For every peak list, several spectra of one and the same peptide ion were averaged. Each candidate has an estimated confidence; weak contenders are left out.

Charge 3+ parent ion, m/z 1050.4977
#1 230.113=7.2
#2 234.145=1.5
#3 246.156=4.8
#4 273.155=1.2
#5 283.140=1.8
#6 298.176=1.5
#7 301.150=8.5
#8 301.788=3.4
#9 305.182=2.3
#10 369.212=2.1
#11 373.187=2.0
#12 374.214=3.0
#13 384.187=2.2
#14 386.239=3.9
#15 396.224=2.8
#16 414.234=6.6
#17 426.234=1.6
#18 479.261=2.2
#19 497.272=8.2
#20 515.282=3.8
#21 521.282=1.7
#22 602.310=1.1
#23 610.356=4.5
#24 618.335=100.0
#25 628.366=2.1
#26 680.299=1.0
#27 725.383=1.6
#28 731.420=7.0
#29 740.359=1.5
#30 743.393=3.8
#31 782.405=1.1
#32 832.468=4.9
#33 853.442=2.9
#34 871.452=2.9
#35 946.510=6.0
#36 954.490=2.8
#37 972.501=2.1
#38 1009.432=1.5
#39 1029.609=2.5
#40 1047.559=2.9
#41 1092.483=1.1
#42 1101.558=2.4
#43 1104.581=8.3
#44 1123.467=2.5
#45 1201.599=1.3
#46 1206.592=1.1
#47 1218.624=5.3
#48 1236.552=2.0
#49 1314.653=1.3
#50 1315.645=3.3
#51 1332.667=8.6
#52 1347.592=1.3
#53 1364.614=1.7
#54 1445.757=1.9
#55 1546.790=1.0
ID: TGAALTLDGATFSS[+79.9663]ETTLNNGTNTIPFQAR (weak, 45%) or TGAALTLDGATFSSET[+79.9663]TLNNGTNTIPFQAR (very weak, 30%) or TGAALTLDGATFS[+79.9663]SETTLNNGTNTIPFQAR (very weak, 15%)
Taxon: Escherichia coli
Matched peaks, assuming the first:
#1 230.113=7.2 [b3]
#2 234.145=1.5 [n/a]
#3 246.156=4.8 [y2]
#4 273.155=1.2 [a4]
#5 283.140=1.8 [b4-18]
#6 298.176=1.5 [n/a]
#7 301.150=8.5 [b4]
#8 301.788=3.4 [n/a]
#9 305.182=2.3 [n/a]
#10 369.212=2.1 [n/a]
#11 373.187=2.0 [int. PFQ]
#12 374.214=3.0 [y3]
#13 384.187=2.2 [n/a]
#14 386.239=3.9 [a5]
#15 396.224=2.8 [b5-18]
#16 414.234=6.6 [b5]
#17 426.234=1.6 [int. NTIP]
#18 479.261=2.2 [n/a]
#19 497.272=8.2 [b6-18]
#20 515.282=3.8 [b6]
#21 521.282=1.7 [y4]
#22 602.310=1.1 [n/a]
#23 610.356=4.5 [b7-18]
#24 618.335=100.0 [y5]
#25 628.366=2.1 [b7]
#26 680.299=1.0 [n/a]
#27 725.383=1.6 [b8-18]
#28 731.420=7.0 [y6]
#29 740.359=1.5 [n/a]
#30 743.393=3.8 [b8]
#31 782.405=1.1 [b9-18]
#32 832.468=4.9 [y7]
#33 853.442=2.9 [b10-18]
#34 871.452=2.9 [b10]
#35 946.510=6.0 [y8]
#36 954.490=2.8 [b11-18]
#37 972.501=2.1 [b11]
#38 1009.432=1.5 [n/a]
#39 1029.609=2.5 [n/a]
#40 1047.559=2.9 [y9]
#41 1092.483=1.1 [n/a]
#42 1101.558=2.4 [b12-18]
#43 1104.581=8.3 [y10]
#44 1123.467=2.5 [n/a]
#45 1201.599=1.3 [y11-17]
#46 1206.592=1.1 [b13]
#47 1218.624=5.3 [y11]
#48 1236.552=2.0 [n/a]
#49 1314.653=1.3 [y12-18]
#50 1315.645=3.3 [y12-17]
#51 1332.667=8.6 [y12]
#52 1347.592=1.3 [n/a]
#53 1364.614=1.7 [n/a]
#54 1445.757=1.9 [y13]
#55 1546.790=1.0 [y14]

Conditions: Derived from Escherichia coli. Fragmentation technique: HCD.